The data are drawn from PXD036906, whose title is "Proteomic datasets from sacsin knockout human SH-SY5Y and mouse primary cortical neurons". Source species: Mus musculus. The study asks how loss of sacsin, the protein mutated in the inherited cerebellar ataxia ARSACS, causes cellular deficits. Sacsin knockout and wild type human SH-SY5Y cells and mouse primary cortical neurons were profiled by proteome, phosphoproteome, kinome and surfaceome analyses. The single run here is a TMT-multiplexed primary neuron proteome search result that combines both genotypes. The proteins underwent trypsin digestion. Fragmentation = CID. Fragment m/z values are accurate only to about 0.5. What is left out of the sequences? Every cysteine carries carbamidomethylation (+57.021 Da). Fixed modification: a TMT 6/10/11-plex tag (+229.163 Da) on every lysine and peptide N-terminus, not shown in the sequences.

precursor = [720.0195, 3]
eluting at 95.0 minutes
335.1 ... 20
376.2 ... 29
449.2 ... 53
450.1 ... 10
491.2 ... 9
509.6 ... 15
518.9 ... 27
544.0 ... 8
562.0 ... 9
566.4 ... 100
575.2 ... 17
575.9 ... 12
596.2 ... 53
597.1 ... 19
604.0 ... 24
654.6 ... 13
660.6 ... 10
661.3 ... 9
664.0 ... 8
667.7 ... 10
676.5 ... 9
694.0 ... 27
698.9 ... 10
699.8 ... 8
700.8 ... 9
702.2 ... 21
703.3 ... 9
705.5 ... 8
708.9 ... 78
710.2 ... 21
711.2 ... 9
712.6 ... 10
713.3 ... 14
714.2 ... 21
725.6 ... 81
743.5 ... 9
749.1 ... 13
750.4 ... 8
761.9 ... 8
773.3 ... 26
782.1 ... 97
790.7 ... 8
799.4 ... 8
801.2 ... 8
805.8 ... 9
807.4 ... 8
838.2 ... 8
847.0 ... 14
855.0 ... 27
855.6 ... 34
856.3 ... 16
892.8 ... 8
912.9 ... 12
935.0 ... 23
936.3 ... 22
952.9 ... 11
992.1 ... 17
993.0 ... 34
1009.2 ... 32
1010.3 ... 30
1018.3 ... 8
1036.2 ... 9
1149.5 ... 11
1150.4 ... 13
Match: SGDFLGETIGNELFNCR
Match confidence: confident
Runners-up: none close
Modified residues: only the fixed ones | Theoretical neutral mass: 2157.0364 Da | Share of listed intensity explained: 53% | Bonds covered: 11 of 16 | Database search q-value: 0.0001 | Protein match: Ubiquitin carboxyl-terminal hydrolase 34 (Usp34, Q6ZQ93) | Protein positions: 752-768 | Protein's organism: Mus musculus | Precursor neutral mass: 2157.037 Da | Order not shown by the fragments: S1-G2, D3-F4, E7-T8, G10-N11, C16-R17
Peak identities:
y2: 335.1
y3: 449.2
y4: 596.2
y5: 708.9
y6: 838.2
y8: 1009.2
y9^2: 562.0
y11^2: 676.5
y12^2: 705.5
y13^2: 761.9
y15^2: 892.8
b5: 749.1
b8: 1036.2
b8^2: 518.9
b9: 1149.5
b9^2: 575.2
b12^2: 725.6
b13^2: 782.1
b14^2: 855.6
b9-H2O^2: 566.4
y3 M+1: 450.1
y4 M+1: 597.1